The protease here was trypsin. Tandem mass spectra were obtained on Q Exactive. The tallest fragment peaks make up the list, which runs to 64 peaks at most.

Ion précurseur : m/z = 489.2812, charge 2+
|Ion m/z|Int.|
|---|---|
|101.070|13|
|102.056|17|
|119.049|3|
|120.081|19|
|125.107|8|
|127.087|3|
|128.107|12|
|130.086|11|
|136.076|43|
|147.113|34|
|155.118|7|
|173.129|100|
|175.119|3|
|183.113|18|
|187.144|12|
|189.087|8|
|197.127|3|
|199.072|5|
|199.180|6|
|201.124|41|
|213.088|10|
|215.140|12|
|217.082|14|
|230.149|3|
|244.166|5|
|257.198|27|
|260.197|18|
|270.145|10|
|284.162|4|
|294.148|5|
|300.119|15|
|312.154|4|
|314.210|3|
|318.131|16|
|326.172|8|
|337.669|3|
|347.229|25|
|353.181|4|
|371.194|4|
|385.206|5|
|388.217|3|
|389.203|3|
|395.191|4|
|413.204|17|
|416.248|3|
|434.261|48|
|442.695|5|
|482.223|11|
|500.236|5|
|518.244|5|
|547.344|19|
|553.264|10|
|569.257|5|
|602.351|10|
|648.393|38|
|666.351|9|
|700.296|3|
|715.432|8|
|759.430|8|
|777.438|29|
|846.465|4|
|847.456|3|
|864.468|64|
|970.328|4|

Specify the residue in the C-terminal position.
Lysine (K).

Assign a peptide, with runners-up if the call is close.
LSETLSSLK
Certainty: near certain

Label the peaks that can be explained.
102.056 = immonium E | 130.086 = y1-17 | 147.113 = y1 | 173.129 = a2 | 183.113 = b2-18 | 187.144 = internal TL-28 | 189.087 = internal SE-28 | 197.127 = internal TL-18 | 199.072 = internal SE-18 | 201.124 = b2 | 215.140 = internal TL | 217.082 = internal SE | 260.197 = y2 | 300.119 = internal SET-18 | 312.154 = b3-18 | 318.131 = internal SET | 347.229 = y3 | 389.203 = internal TLSS | 413.204 = b4-18 | 416.248 = y4-18 | 434.261 = y4 | 547.344 = y5 | 648.393 = y6 | 759.430 = y7-18 | 777.438 = y7 | 846.465 = y8-18 | 864.468 = y8